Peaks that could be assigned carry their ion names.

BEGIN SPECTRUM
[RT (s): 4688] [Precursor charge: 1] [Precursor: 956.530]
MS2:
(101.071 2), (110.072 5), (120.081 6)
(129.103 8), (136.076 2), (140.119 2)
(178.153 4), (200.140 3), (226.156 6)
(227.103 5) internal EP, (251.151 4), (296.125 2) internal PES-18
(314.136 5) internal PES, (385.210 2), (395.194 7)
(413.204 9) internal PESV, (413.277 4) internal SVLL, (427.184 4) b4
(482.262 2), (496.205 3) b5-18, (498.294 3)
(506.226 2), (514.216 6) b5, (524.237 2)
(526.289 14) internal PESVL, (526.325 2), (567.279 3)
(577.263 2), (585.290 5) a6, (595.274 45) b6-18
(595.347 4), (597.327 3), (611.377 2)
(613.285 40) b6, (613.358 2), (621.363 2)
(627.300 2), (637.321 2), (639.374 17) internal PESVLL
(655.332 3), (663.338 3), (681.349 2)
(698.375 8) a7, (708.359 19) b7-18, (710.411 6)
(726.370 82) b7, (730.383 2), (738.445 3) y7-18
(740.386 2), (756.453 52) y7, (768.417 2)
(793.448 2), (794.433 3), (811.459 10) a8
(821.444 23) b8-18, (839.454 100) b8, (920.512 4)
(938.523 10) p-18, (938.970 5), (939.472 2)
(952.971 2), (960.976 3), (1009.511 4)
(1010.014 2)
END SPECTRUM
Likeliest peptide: AEPESVLLV
Estimated confidence: 0.99
Formula: C43H73N9O15
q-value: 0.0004
From protein: Integrator complex subunit 11 (INTS11, Q5TA45)
Residues: 405-413
Precursor neutral mass: 955.523 Da
Residues the ladder does not order: A1-E2, P3-E4

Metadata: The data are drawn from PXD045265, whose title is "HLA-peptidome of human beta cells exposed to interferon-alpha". Sampled organism(s): Homo sapiens. Experimental condition: strain: ECN90 beta-cell line; material: pancreatic beta cells; treatment: interferon-alpha; fraction: even HPLC fractions pool. Digestion: none; peptides measured without protease treatment. Recorded on Q Exactive HF.